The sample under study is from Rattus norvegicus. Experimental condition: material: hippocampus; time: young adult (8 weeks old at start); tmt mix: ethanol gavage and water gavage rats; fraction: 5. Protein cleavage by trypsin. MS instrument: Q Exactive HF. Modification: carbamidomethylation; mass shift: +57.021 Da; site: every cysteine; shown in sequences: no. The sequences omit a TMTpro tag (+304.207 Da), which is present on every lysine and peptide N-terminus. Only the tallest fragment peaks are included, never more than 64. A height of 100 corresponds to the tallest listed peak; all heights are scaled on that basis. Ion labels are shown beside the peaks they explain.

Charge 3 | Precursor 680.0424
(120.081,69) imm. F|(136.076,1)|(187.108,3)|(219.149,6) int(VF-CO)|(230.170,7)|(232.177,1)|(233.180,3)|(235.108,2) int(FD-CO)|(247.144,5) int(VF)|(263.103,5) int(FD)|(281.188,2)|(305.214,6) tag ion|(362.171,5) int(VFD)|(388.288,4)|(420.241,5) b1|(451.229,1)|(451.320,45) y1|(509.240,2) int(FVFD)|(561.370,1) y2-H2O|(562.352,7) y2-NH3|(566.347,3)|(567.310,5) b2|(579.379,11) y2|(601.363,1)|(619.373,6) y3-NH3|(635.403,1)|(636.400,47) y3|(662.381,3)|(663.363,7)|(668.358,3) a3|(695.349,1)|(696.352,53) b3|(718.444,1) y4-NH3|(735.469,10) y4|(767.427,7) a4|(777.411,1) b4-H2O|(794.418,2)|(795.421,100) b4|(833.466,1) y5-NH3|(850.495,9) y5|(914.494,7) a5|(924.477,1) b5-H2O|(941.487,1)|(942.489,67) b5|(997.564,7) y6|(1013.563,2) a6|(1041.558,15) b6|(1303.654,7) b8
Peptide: DFEVFVFDVGQK (high, 99%)
Modified residues: only the fixed ones
Elemental formula: C84[13C]14H146N16[15N]4O26
Theoretical neutral mass: 2037.1068 Da
Bond coverage: 11 of 11
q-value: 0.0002
From protein: Di-N-acetylchitobiase (Ctbs, Q01460)
Protein positions: 42-53
Protein's organism: Rattus norvegicus
Precursor neutral mass: 2037.105 Da
Residues the ladder does not order: none